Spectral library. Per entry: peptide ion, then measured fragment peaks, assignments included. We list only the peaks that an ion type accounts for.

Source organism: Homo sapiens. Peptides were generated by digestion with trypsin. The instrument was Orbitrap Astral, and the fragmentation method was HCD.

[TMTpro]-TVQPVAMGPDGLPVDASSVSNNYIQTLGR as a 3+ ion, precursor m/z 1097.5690
633.39 : 100 [b3+]
1031.59 : 50 [b7+]
829.51 : 47 [b5+]
232.14 : 44 [y2+]
1820.91 : 43 [y17+]
169.13 : 38 [int(PV-CO)]
900.54 : 36 [b6+]
270.11 : 34 [int(GPD)]
505.33 : 28 [b2+]
1166.60 : 25 [y10+ isotope]
1165.60 : 23 [y10+]
574.33 : 23 [y5+]
327.13 : 22 [int(GPDG)]
312.15 : 20 [int(PVD)]
345.22 : 18 [y3+]
1438.72 : 16 [y13+]
446.27 : 16 [y4+]
1088.61 : 14 [b8+]
1470.81 : 14 [b12+]
197.13 : 14 [int(PV)]
1078.56 : 13 [y9+]
213.09 : 13 [int(PD)]
1351.71 : 12 [y12+]
1625.80 : 12 [y15+ isotope]
687.41 : 10 [y6+]
268.16 : 10 [int(PVA)]
1443.79 : 9 [a12+ isotope]
175.12 : 8 [y1+]
1624.80 : 7 [y15+]
1509.76 : 7 [y14+]
406.27 : 7 [b1+]
383.19 : 7 [int(PDGL)]
1442.79 : 7 [a12+]
Posterior probability: 99%

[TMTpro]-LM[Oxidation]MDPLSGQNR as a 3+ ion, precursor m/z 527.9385
561.27 : 100 [y5+]
771.41 : 73 [y7+]
418.30 : 71 [b1+]
565.34 : 69 [b2+]
811.40 : 30 [b4+]
747.41 : 25 [b4-CH4SO+]
674.36 : 18 [y6+]
183.15 : 17 [int(PL-CO)]
305.21 : 13 [whole tag]
247.07 : 11 [int(MD)]
474.24 : 10 [y4+]
754.38 : 9 [y7-NH3+]
390.30 : 9 [a1+]
377.20 : 8 [y7-H2O++]
272.13 : 8 [y2-NH3+]
211.14 : 6 [int(PL)]
543.26 : 5 [y5-H2O+]
753.40 : 4 [y7-H2O+]
289.17 : 4 [y2+]
Posterior probability: 99%

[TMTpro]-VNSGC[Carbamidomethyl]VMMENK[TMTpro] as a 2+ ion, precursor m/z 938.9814
305.21 : 100 [whole tag]
404.28 : 71 [b1+]
565.36 : 67 [y2+]
1052.53 : 50 [b7+]
518.32 : 50 [b2+]
376.29 : 48 [a1+]
921.48 : 33 [b6+]
451.32 : 33 [y1+]
822.41 : 33 [b5+]
794.41 : 28 [a5+]
956.49 : 28 [y5+]
825.44 : 24 [y4+]
893.48 : 21 [a6+]
577.37 : 18 [a3+]
605.35 : 17 [b3+]
694.41 : 16 [y3+]
1312.59 : 13 [b9+]
1055.56 : 12 [y6+]
490.33 : 11 [a2+]
1473.68 : 9 [y10+]
Posterior probability: 99%

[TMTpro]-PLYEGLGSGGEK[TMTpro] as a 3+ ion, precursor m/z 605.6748
451.32 : 100 [y1+]
515.35 : 91 [b2+]
864.48 : 91 [b5+]
678.41 : 70 [b3+]
694.40 : 57 [y4+]
136.08 : 47 [imm Y]
807.46 : 46 [b4+]
838.46 : 33 [y6+]
305.21 : 26 [whole tag]
781.43 : 24 [y5+]
637.38 : 23 [y3+]
820.45 : 19 [y6-H2O+]
650.41 : 15 [a3+]
487.36 : 15 [a2+]
293.11 : 14 [int(YE)]
977.57 : 14 [b6+]
202.08 : 13 [int(GSG)]
580.37 : 10 [y2+]
410.73 : 10 [y6-H2O++]
562.35 : 10 [y2-H2O+]
350.13 : 8 [int(YEG)]
779.46 : 8 [a4+]
228.13 : 8 [int(GLG)]
338.70 : 7 [y4-H2O++]
159.08 : 7 [int(EG-CO)]
145.06 : 7 [int(GS)]
143.12 : 7 [int(GL-CO)]
676.39 : 7 [y4-H2O+]
187.07 : 6 [int(EG)]
171.11 : 6 [int(GL)]
Posterior probability: 99%

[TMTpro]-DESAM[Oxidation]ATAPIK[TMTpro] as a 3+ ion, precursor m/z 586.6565
451.32 : 100 [y1+]
661.45 : 98 [y3+]
707.35 : 70 [b4+]
305.21 : 44 [whole tag]
636.32 : 16 [b3+]
564.40 : 14 [y2+]
331.23 : 13 [y3++]
618.30 : 12 [b3-H2O+]
854.39 : 11 [b5+]
689.35 : 11 [b4-H2O+]
Posterior probability: 99%